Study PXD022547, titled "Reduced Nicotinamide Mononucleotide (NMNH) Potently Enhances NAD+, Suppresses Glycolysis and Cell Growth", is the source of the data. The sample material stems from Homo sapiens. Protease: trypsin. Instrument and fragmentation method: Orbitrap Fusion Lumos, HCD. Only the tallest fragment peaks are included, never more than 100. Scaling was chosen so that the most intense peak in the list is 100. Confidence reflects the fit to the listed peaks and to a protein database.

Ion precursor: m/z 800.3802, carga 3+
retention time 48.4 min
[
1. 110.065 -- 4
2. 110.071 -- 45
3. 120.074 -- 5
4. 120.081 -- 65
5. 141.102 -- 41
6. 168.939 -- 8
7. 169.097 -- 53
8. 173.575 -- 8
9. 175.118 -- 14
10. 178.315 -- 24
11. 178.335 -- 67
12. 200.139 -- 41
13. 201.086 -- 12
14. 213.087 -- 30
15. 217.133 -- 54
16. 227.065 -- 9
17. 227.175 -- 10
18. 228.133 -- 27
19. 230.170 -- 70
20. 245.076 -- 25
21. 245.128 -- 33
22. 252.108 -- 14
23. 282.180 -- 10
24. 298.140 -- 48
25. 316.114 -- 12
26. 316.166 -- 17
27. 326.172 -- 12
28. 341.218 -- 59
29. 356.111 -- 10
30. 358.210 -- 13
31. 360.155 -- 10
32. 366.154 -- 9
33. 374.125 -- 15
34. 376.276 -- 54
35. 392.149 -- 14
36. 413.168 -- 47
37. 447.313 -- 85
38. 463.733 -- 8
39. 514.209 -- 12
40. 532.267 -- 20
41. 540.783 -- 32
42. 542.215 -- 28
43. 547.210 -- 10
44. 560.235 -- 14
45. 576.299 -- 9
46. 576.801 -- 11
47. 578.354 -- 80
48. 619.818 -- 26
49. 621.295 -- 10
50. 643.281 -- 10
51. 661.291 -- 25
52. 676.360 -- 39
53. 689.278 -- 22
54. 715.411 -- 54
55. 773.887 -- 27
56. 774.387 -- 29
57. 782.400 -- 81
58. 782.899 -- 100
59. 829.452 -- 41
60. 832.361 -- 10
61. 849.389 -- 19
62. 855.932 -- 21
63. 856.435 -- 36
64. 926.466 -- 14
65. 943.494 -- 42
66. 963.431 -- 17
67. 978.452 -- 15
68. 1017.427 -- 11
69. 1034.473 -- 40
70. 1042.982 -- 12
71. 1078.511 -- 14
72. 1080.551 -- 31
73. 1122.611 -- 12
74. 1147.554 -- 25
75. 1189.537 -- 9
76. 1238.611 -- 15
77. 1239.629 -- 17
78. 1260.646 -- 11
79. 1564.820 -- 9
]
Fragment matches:
y1: 376.276
y2: 447.313
y3: 578.354
y4: 715.411
y4++: 358.210
y5: 829.452
y6: 943.494
y7: 1080.551
y7++: 540.783
y8++: 576.299
y9++: 619.818
y10++: 676.360
y12++: 782.400
y13++: 855.932
b2: 245.128
b3: 316.166
b5: 560.235
b6: 689.278
y6-NH3: 926.466
y7-NH3++: 532.267
y12-NH3++: 773.887
a2: 217.133
PA-CO internal: 141.102
PA internal: 169.097
AE internal: 201.086
PD internal: 213.087
ED-H2O internal: 227.065
ED internal: 245.076
HN internal: 252.108
PAE internal: 298.140
AED internal: 316.114
PDL internal: 326.172
FPD internal: 360.155
HNN internal: 366.154
PAED internal: 413.168
PDLSAH internal: 621.295
imm. H: 110.071
imm. F: 120.081
intact tag: 230.170
y8++ M+1: 576.801
y12-NH3++ M+1: 774.387
y12++ M+1: 782.899
y13++ M+1: 856.435
Candidate sequences:
  FPAEDEFPDLSAHNNHMAK(tmt) | very strong, 99%
Modifications: a TMT 6/10/11-plex tag on K19
Calculated mass: 2398.1215 Da
Mass error: -1.1 ppm
Share of listed intensity explained: 70%
Bonds covered: 15 of 18
Organism: Homo sapiens
Measured neutral mass: 2398.119 Da